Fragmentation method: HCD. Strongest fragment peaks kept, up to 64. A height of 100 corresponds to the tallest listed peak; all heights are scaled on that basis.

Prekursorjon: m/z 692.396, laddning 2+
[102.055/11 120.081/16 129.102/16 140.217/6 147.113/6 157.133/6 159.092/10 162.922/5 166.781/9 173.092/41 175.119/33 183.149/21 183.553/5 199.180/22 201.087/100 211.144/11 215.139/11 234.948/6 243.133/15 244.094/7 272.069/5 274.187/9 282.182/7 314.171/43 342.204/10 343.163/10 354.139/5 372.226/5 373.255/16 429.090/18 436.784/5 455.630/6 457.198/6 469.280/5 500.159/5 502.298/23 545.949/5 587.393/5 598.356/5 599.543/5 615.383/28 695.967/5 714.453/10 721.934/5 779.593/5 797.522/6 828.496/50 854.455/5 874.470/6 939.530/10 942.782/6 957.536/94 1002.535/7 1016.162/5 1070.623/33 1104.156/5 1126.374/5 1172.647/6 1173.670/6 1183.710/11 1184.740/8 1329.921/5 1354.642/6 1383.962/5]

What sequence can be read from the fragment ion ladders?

Converting the precursor at m/z 692.396 (2+) to neutral mass gives 1382.777 Da.

y ladder as read from the C-terminus, with water plus a proton (19.018) as the base:
y1 175.119: +156.101 = R
y2 274.187: +99.068 = V
y3 373.255: +99.068 = V
y4 502.298: +129.043 = E
y5 615.383: +113.085 = L/I
y6 714.453: +99.070 = V
y7 828.496: +114.043 = N
y8 957.536: +129.040 = E
y9 1070.623: +113.087 = L/I
y10 1183.710: +113.087 = L/I
Spacing between the final y ion and MH+: 200.07 = tentatively A + E, order unknown

b-ion series, N-terminus onward, starting at 1.007 (a proton):
b2 201.087: +200.080 = tentatively A + E, order unknown
b3 314.171: +113.084 = L/I

Combined: [gap 200.080]LLENVLEVVR. These steps give only the mass of each gap. L stands for leucine or isoleucine, which have the same mass.

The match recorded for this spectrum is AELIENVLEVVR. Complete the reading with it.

200.080 Da is AE, whose residues add up to 200.080.
Whole peptide: calculated 1382.777 Da, measured 1382.777.

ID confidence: 99%
Identified fragments:
y1 +R	175.12
y2 +V	274.19
y3 +V	373.26
y4 +E	502.30
y5 +L	615.38
y6 +V	714.45
y7 +N	828.50
y8 +E	957.54
y9 +I	1070.62
y10 +L	1183.71
b2 +AE	201.09
b3 +L	314.17
y5-NH3	598.36
y8-H2O	939.53
a2	173.09
int. EL-CO	215.14
int. EL	243.13
int. EN	244.09
int. VLE	342.20
int. ENV	343.16
imm. E	102.06